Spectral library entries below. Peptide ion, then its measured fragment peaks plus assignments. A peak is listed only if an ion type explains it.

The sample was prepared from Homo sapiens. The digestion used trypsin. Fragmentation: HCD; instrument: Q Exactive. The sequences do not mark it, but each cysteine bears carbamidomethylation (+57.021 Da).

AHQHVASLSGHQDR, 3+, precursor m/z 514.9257
```
209.103	923 = b2,
209.140	278 = int HV-CO,
237.134	159 = int HV,
266.125	142 = int HQ,
278.135	329 = y4(2+),
287.148	264 = b5(2+),
290.145	119 = y2,
306.645	206 = y5(2+),
322.666	242 = b6(2+),
337.163	338 = b3,
350.162	229 = y6(2+),
357.177	246 = b7-H2O(2+),
365.195	142 = int QHV,
366.182	197 = b7(2+),
418.204	297 = y3,
446.223	142 = a4,
474.220	459 = b4,
555.262	206 = y4,
573.288	157 = b5,
595.291	125 = y11-NH3(2+),
603.799	253 = y11(2+),
612.287	506 = y5,
644.326	136 = b6,
658.819	131 = y12-H2O(2+),
659.322	173 = y12-NH3(2+),
659.819	227 = y12-NH3(2+) 13C,
682.291	144 = y6-NH3,
699.318	1000 = y6,
713.347	153 = b7-H2O,
812.398	147 = y7,
970.468	770 = y9,
1069.544	460 = y10
```
Confidence in the match: confident

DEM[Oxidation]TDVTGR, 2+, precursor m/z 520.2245
```
217.082	507 = a2,
232.140	265 = y2,
245.076	391 = b2,
316.160	126 = y3-NH3,
328.114	100 = b3-CH4SO,
333.188	552 = y3,
374.101	112 = b3-H2O,
389.182	102 = y7-H2O(2+),
392.113	134 = b3,
432.255	680 = y4,
547.283	644 = y5,
630.317	180 = y6-H2O,
648.331	1000 = y6,
731.370	350 = y7-CH4SO,
795.363	247 = y7
```
Confidence in the match: confident